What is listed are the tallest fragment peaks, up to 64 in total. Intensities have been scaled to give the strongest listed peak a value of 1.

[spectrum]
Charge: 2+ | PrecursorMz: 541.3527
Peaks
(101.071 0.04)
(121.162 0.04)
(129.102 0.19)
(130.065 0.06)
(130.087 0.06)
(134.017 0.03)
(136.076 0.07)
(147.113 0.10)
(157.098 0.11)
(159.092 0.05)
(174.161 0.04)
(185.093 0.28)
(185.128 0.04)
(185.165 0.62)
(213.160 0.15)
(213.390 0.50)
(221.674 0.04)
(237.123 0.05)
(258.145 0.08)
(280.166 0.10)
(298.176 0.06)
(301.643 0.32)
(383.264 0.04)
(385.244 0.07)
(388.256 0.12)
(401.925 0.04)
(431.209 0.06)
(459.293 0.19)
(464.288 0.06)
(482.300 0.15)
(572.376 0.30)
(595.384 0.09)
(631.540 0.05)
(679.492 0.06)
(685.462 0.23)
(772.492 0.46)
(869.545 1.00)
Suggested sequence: VIPSILAIQK (0.99)
Modified residues: none | Formula: C51H92N12O13 | Calculated monoisotopic mass: 1080.6907 Da | Error: +0.2 ppm | Matched intensity: 75% | Cleavages seen: 7 of 9 | Precursor neutral mass: 1080.691 Da
What each peak is:
- y8, 869.55
- a2, 185.17
- y7, 772.49
- y5, 572.38
- internal-PS, 185.09
- y6, 685.46
- y1-H2O, 129.10
- y4, 459.29
- b2, 213.16
- internal-PSILA, 482.30
- y3, 388.26
- internal-PS-CO, 157.10
- y1, 147.11
- internal-IPS-H2O, 280.17
- internal-PSILAI, 595.38
- y2-NH3, 258.15
- internal-SILA, 385.24
- internal-IPS, 298.18
- y1-NH3, 130.09
- imm. Q, 101.07
- internal-LA, 185.13

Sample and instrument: Digestion was done with trypsin. The data come from Q Exactive HF-X. The peak lists were processed by MaxQuant, which moves fragments of known charge to their 1+ m/z.